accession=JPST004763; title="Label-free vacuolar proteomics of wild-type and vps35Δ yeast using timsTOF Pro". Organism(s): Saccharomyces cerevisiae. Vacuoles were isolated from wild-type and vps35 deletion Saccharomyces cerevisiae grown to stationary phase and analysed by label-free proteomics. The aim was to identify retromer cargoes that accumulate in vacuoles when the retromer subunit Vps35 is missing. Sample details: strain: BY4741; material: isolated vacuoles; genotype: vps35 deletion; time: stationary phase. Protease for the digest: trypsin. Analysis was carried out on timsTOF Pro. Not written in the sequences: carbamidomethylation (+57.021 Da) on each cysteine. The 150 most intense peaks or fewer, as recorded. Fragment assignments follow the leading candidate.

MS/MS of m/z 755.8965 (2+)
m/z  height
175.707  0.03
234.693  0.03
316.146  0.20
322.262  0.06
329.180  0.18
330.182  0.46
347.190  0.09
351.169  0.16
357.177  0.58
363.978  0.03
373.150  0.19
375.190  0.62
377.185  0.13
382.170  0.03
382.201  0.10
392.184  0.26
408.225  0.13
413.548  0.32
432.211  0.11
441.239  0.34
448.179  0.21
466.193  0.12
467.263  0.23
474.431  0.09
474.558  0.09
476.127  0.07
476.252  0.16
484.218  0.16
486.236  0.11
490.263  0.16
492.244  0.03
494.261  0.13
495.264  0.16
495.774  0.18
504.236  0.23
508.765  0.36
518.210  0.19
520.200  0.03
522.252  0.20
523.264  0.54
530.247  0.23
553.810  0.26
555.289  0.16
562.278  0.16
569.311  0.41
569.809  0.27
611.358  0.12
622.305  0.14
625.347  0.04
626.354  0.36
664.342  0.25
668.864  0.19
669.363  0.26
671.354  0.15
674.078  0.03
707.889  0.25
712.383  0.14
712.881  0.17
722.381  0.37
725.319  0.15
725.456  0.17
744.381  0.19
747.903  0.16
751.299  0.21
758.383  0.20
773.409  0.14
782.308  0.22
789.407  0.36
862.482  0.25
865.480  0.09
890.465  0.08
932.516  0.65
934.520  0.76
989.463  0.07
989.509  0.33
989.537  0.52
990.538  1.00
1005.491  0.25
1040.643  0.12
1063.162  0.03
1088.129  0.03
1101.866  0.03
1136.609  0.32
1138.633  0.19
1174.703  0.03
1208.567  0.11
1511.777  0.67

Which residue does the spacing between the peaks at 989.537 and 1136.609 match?
A residue mass of 147.068, that of phenylalanine (F), matches the observed gap of 147.072.

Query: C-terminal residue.
It is arginine (R).

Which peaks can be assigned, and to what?
  722.381 y6
  932.516 y8
  989.537 y9
  495.264 y9++
  1136.609 y10
  625.347 y11++
  668.864 y12++
  712.383 y13++
  375.190 b4
  522.252 b5
  789.407 b8
  890.465 b9
  357.177 b4-H2O
  504.236 b5-H2O
  347.190 a4
  494.261 a5
  669.363 y12++ iso1
  712.881 y13++ iso1

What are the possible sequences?
SSSIFGPLTGFLER (0.99)

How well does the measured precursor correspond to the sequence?
m/z calculated: 755.8986. Resulting error: -2.8 ppm.